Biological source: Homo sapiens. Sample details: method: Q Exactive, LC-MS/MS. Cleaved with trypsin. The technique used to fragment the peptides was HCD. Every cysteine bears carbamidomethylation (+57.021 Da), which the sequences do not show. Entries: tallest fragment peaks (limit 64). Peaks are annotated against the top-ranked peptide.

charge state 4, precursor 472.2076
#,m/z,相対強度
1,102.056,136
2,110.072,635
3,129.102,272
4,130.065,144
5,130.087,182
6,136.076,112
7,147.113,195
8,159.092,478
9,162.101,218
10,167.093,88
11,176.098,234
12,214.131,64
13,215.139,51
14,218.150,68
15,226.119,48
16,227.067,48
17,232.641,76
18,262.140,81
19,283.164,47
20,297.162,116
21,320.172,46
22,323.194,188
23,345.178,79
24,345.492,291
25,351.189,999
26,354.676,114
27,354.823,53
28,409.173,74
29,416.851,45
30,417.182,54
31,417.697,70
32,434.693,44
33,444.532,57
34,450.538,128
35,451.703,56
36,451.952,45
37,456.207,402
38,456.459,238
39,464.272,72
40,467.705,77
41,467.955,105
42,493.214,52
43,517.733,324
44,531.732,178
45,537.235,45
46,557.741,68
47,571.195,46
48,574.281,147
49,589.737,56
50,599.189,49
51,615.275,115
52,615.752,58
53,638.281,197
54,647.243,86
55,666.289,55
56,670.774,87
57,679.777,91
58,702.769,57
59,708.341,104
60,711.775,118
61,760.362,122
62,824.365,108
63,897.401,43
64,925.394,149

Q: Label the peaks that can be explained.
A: 351.189 b(3)+ | 110.072 immonium H | 159.092 immonium W | 456.207 prec-CH4SO++++ | 129.102 y(1)-H2O+ | 456.459 prec-CH4SO++++ isotope | 176.098 b(3)++ | 638.281 y(5)+ | 147.113 y(1)+ | 323.194 a(3)+ | 130.087 y(1)-NH3+ | 531.732 b(9)++ | 925.394 b(8)+ | 574.281 y(5)-CH4SO+ | 102.056 immonium E | 450.538 b(11)+++ | 760.362 y(6)-CH4SO+ | 711.775 y(11)++ | 297.162 b(5)++ | 354.676 b(6)++ | 824.365 y(6)+ | 467.955 prec-NH3++++ | 708.341 b(6)+ | 679.777 y(11)-CH4SO++ | 167.093 b(3)-H2O++ | 262.140 y(2)+ | 345.178 y(3)-CH4SO+ | 467.705 prec-H2O++++ | 232.641 b(4)++ | 409.173 y(3)+ | 464.272 b(4)+ | 557.741 y(9)-CH4SO++ | 214.131 b(2)+ | 702.769 y(11)-H2O++ | 589.737 y(9)++ | 666.289 b(11)-H2O++ | 417.182 b(10)+++ isotope | 354.823 b(9)+++ | 493.214 b(12)+++ | 416.851 b(10)+++ | 537.235 y(4)+ | 434.693 b(7)++ | 897.401 a(8)+

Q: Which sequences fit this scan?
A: RGHIEDCGHWTQM[+15.9949]DK
Match probability: 0.99